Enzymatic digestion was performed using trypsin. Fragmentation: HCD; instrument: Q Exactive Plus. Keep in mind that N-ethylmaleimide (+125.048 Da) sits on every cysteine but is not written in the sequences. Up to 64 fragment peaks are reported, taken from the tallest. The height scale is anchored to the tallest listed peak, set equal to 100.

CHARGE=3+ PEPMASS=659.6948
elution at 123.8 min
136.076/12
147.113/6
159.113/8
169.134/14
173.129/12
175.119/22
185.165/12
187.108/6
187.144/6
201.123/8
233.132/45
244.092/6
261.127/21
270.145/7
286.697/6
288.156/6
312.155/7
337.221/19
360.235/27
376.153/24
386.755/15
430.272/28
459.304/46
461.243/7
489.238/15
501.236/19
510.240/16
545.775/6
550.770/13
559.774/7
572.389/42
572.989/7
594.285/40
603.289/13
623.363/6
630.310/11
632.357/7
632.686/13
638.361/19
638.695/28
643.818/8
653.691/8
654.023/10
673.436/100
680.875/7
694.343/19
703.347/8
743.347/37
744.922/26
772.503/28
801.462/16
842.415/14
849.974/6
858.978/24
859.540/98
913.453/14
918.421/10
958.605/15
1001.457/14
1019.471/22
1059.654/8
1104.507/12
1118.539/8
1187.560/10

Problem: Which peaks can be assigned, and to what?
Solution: int. VS-CO at 159.11, int. TV-CO at 173.13, y1 at 175.12, int. VS at 187.11, int. TV at 201.12, a2 at 233.13, b2 at 261.13, int. TVS-H2O at 270.15, y5++ at 286.70, int. TVS at 288.16, b3-CH4SO at 312.16, y6++ at 337.22, y3 at 360.24, b3 at 376.15, y7++ at 386.76, y8++ at 430.27, y4 at 459.30, a4 at 461.24, b4 at 489.24, b9-H2O++ at 501.24, b9++ at 510.24, b10-H2O++ at 550.77, b10++ at 559.77, y5 at 572.39, y16+++ at 572.99, b11-H2O++ at 594.29, b11++ at 603.29, y12++ at 623.36, p-CH4SO+++ at 638.36, p-CH4SO+++ isotope at 638.70, b12-H2O++ at 643.82, p-H2O+++ at 653.69, p-NH3+++ at 654.02, y6 at 673.44, y13++ at 680.88, b13-H2O++ at 694.34, b13++ at 703.35, y14++ at 744.92, y7 at 772.50, y15++ at 801.46, y16-H2O++ at 849.97, y16++ at 858.98, y8 at 859.54, b8 at 918.42, y9 at 958.61, b9-H2O at 1001.46, b9 at 1019.47, y10 at 1059.65, b10 at 1118.54, b11-H2O at 1187.56

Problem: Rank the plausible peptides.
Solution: M(ox)IDIKDGETVSVTLVGKR (99%)